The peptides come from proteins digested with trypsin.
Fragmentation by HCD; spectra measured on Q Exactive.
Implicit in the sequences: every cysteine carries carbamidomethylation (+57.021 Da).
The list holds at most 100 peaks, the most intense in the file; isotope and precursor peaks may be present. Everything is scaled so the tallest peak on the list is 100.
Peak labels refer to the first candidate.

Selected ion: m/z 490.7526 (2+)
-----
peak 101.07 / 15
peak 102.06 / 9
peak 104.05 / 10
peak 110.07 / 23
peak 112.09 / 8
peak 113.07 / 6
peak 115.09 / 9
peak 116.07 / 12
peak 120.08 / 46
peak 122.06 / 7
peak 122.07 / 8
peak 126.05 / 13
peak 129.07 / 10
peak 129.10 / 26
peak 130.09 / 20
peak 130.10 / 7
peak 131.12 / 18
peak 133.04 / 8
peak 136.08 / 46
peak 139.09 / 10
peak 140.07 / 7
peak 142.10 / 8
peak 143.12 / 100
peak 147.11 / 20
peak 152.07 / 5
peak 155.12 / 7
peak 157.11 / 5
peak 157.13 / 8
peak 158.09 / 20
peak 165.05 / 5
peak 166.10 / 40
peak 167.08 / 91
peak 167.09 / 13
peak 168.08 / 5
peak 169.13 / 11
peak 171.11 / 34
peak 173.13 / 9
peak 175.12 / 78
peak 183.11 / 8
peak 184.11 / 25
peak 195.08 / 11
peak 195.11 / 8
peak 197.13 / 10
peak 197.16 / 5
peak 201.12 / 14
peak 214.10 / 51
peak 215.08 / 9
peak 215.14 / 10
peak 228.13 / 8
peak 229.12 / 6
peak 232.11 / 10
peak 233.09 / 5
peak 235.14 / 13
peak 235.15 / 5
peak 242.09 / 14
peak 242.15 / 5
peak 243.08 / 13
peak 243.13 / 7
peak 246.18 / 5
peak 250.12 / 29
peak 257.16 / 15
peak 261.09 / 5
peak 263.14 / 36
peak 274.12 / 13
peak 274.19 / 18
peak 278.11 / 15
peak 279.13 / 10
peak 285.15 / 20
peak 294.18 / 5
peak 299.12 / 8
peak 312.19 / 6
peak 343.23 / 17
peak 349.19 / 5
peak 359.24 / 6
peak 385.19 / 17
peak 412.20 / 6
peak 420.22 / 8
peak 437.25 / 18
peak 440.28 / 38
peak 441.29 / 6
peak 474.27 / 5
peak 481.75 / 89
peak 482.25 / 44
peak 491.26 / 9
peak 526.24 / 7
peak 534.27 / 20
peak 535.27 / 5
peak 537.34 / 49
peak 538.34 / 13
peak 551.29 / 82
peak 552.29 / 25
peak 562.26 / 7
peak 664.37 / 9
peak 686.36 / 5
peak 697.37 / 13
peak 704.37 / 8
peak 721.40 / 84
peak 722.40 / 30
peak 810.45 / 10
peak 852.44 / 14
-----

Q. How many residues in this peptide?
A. 8 residues in total.

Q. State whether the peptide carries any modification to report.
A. None to report.

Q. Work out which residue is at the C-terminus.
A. Arginine (R)

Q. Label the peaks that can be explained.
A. 175.12 [y1], 274.19 [y2], 437.25 [y3], 551.29 [y4], 664.37 [y5], 721.40 [y6], 852.44 [y7], 157.11 [y1-H2O], 158.09 [y1-NH3], 257.16 [y2-NH3], 420.22 [y3-NH3], 534.27 [y4-NH3], 704.37 [y6-NH3], 242.09 [b2-H2O], 243.08 [b2-NH3], 299.12 [b3-H2O], 412.20 [b4-H2O], 526.24 [b5-H2O], 101.07 [a1], 232.11 [a2], 481.75 [p-H2O^2+], 285.15 [int. GIN], 104.05 [Imm-M], 112.09 [Imm-R-NH3], 136.08 [Imm-Y], 482.25 [p-H2O^2+ isotope], 535.27 [y4-NH3 isotope], 552.29 [y4 isotope], 722.40 [y6 isotope]

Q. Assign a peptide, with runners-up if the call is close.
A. QMGINYVR
Conf.: 99%
Could also be: nothing close

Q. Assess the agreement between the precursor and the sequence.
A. The computed m/z is 490.7527; the error is therefore -0.3 ppm.

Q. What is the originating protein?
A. ATP synthase epsilon chain, mitochondrial, putative (bma-hpo-18, A0A0J9XXR1), residues 14 to 21.

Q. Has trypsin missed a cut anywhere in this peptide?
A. No missed cleavages.